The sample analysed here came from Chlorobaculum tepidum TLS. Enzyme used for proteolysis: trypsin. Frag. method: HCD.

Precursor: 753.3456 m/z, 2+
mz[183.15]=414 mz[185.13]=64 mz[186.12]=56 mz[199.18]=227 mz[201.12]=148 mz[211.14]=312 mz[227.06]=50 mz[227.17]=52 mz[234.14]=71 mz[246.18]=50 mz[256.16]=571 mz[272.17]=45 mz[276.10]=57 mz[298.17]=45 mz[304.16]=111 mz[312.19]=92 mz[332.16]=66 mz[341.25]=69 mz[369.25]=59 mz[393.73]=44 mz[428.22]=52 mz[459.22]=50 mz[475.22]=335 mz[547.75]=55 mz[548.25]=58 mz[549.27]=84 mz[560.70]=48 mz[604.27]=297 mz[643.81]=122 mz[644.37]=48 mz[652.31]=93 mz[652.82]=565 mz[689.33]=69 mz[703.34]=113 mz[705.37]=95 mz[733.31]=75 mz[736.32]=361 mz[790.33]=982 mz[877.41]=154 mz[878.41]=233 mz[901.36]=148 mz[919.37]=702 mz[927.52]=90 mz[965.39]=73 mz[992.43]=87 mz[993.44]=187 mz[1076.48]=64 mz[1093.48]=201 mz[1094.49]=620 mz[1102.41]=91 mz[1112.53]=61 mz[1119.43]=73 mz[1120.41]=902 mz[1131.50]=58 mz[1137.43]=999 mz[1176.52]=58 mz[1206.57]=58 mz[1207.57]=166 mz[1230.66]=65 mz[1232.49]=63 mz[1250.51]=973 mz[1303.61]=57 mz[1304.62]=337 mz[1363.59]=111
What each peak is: {"int(AI)": 185.13, "int(II-CO)": 199.18, "int(II)": 227.17, "b3": 256.16, "y2": 304.16, "int(IW[+31.9898])": 332.16, "a4": 341.25, "b4": 369.25, "y4": 475.22, "y9-NH3(2+)": 560.70, "y5": 604.27, "y6": 733.31, "y7": 790.33, "y8-H2O": 901.36, "y8": 919.37, "y9-H2O": 1119.43, "y9-NH3": 1120.41, "y9": 1137.43, "y10-H2O": 1232.49, "y10": 1250.51, "y11": 1363.59}
Sequence: AAIIW[+31.9898]EGEEGNER
ID confidence: 0.90
Elemental formula: C63H96N18O25; Theoretical neutral mass: 1504.6794 Da; Backbone bonds with an ion: 9 of 12; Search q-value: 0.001; Source protein: Acetyl-coenzyme A synthetase (acsA, Q8KBY0); Observed mass: 1504.677 Da